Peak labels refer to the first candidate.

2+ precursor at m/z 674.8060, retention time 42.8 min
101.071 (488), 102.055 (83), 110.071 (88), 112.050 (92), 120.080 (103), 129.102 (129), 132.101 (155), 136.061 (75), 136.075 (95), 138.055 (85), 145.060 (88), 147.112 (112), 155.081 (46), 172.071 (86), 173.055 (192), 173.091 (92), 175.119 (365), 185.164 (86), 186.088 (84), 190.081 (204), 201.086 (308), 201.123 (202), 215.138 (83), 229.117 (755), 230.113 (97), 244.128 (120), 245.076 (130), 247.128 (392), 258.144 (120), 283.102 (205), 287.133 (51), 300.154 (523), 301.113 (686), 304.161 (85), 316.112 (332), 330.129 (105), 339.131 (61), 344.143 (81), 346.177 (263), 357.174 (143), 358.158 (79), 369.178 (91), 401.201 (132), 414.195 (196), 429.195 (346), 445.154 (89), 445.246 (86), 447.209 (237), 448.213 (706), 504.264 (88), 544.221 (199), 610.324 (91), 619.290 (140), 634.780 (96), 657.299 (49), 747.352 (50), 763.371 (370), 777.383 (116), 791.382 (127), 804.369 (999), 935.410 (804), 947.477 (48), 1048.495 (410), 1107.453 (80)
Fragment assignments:
ion	m/z
y1 +K	147.112
y4 +EVE	504.264
y5 +D	619.290
y6 +Q	747.352
y7 +G	804.369
y8 +M	935.410
y9 +L	1048.495
b2 +DG	173.055
b3 +Q	301.113
b4 +L	414.195
y1-H2O	129.102
y2-H2O	258.144
b3-H2O	283.102
a2	145.060
int. DEV	344.143
int. EVE	358.158
imm Q	101.071
imm E	102.055
Interpretation: DGQLMGQDEVEK
Estimated probability: 0.99
PTMs: none
Calculated monoisotopic mass: 1347.5976 Da
Share of listed intensity explained: 38%
Bond coverage: 8 of 11
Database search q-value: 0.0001
Source protein: Chaperone protein Skp (skp, Q9KPW1)
Position in protein: 80-91
Species: Vibrio cholerae
Residues whose order the peaks leave open: D1-G2, E9-E11

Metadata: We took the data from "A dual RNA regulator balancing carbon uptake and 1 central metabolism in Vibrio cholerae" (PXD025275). The sample derives from Vibrio cholerae O1 biovar El Tor str. N16961. Protease: trypsin. The instrument in this experiment was Q Exactive Plus; ions were fragmented by HCD.